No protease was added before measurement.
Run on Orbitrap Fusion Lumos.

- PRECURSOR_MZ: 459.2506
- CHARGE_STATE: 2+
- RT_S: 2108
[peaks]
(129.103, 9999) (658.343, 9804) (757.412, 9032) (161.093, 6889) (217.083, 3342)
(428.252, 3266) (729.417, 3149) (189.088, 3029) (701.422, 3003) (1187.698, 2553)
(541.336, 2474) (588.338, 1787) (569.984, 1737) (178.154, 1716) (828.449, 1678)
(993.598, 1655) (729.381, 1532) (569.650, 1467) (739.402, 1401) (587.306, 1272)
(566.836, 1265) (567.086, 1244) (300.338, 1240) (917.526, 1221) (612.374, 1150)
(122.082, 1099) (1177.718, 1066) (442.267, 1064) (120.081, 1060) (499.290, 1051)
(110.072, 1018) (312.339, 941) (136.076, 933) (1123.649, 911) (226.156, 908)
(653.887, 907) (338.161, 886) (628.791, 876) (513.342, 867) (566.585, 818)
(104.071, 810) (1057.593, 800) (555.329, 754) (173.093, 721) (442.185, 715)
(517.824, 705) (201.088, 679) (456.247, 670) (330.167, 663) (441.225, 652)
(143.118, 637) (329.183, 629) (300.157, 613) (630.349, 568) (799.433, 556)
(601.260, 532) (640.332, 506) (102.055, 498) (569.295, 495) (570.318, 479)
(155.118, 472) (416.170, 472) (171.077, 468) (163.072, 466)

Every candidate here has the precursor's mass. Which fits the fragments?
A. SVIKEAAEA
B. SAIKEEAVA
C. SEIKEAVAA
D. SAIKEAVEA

C
How many b and y ions does each candidate match? 1 for A, 3 for B, 9 for C and 1 for D.

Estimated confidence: 0.99
Peak assignments: 161.093 y2; 588.338 y6; 701.422 y7; 217.083 b2; 330.167 b3; 587.306 b5; 658.343 b6; 757.412 b7; 828.449 b8; 569.295 b5-H2O; 640.332 b6-H2O; 739.402 b7-H2O; 189.088 a2; 630.349 a6; 729.417 a7; 173.093 int. EA-CO; 201.088 int. EA; 300.157 int. EAV; 329.183 int. KEA; 428.252 int. KEAV; 442.267 int. IKEA; 102.055 imm(E)